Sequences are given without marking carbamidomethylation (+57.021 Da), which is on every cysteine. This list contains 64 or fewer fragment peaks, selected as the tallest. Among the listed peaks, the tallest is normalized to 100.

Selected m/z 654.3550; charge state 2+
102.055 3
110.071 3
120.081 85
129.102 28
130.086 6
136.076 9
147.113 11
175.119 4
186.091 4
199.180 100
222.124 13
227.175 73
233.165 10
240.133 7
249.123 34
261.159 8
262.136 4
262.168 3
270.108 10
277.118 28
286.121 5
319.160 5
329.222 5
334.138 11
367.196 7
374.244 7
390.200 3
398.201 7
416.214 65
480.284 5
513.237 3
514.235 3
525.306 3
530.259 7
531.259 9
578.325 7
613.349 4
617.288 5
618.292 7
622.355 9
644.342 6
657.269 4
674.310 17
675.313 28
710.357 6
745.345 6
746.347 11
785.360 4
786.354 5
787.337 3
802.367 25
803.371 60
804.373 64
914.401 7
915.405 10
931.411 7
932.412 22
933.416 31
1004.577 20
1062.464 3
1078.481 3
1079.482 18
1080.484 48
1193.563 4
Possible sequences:
  (fo)-M(ox)KPNTLVIGYK: outside chance, 35%
  M(ox)K(fo)PNTLVIGYK: outside chance, 5%
  none of these: uncertain, 60%
Neutral mass: 1306.695 Da
Annotation (top candidate): 129.10 -> y1-18; 1004.58 -> y9; 147.11 -> y1; 622.36 -> precursor-64(2+); 136.08 -> imm. Y; 240.13 -> b2-64; 367.20 -> y3; 130.09 -> y1-17; 480.28 -> y4; 286.12 -> b2-18

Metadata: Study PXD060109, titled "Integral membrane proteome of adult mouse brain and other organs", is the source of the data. Sample: Mus musculus. Sample details: genotype: wild type; material: kidney; extract: integral membrane fraction (carbonate-extracted); time: adult. enzyme=trypsin.